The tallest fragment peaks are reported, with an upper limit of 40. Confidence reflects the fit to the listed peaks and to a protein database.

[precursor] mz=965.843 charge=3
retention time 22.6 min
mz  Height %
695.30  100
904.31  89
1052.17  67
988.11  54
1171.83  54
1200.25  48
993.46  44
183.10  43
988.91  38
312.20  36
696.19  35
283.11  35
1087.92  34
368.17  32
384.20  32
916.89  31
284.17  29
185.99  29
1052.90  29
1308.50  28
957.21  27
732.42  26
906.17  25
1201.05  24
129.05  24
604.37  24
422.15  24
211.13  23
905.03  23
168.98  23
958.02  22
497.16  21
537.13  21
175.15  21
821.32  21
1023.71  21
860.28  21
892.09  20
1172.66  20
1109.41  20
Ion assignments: 175.15 (y1 +R), 732.42 (y6), 860.28 (y16++), 988.11 (y19++ +PSA), 1023.71 (y20++ +A), 1052.17 (y21++ +G), 1087.92 (y22++ +A), 1171.83 (y24++ +PA), 1200.25 (y25++ +G), 904.31 (y28+++ +PIT), 185.99 (b2 +AN), 283.11 (b3 +P), 497.16 (b5 +IT), 168.98 (b2-NH3), 537.13 (b6-NH3)
Sequences that fit: {"ANPITGPAAGAPSAKPAPNAPQAIIMEPSR": 0.90}
PTMs: none; Elemental formula: C126H207N37O39S; Explained intensity: 42%; Bonds covered: 11 of 29; Protein match: ATP-dependent RNA helicase Ddx1 (Ddx1, Q9VNV3); Measured neutral mass: 2894.507 Da; Order not fixed by the main ion series: A1-N2, I4-T5, P7-A8, P12-A14, K15-I24, I25-S29

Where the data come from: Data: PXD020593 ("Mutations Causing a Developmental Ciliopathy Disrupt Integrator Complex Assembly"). Species listed for the study: Drosophila melanogaster and Homo sapiens. Sample conditions: strain: S2. Proteolysis: trypsin. Acquired on Orbitrap Fusion. Fragments were measured at unit resolution, so match them within 0.5 m/z.